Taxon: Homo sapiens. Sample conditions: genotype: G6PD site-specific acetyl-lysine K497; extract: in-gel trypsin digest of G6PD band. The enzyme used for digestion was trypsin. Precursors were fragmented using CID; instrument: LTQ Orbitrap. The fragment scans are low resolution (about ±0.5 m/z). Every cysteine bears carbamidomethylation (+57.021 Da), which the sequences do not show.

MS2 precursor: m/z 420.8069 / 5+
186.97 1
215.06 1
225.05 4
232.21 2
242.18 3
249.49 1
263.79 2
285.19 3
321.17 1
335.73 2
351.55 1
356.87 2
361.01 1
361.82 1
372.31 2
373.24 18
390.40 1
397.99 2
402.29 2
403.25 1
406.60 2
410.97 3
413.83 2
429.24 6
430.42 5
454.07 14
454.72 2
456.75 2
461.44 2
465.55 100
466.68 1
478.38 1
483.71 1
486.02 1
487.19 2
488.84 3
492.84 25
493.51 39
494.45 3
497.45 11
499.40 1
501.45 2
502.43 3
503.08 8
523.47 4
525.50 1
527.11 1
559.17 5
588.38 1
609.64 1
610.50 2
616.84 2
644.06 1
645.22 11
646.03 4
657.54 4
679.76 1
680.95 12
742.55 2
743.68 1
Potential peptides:
1) LQFHDVAGDIFHQQ[Deamidated]CKR | tentative, 50%
2) LQFHDVAGDIFHQ[Deamidated]QCKR | tentative, 45%
These differ only in where the modification sits.
Protein's organism: Homo sapiens
Fragment ions under the best match:
mz,ion
225.05,b2-17
232.21,y3^2
242.18,b2
285.19,y2-18
373.24,y8^3
429.24,y6^2
503.08,y7^2
645.22,y10^2
680.95,y11^2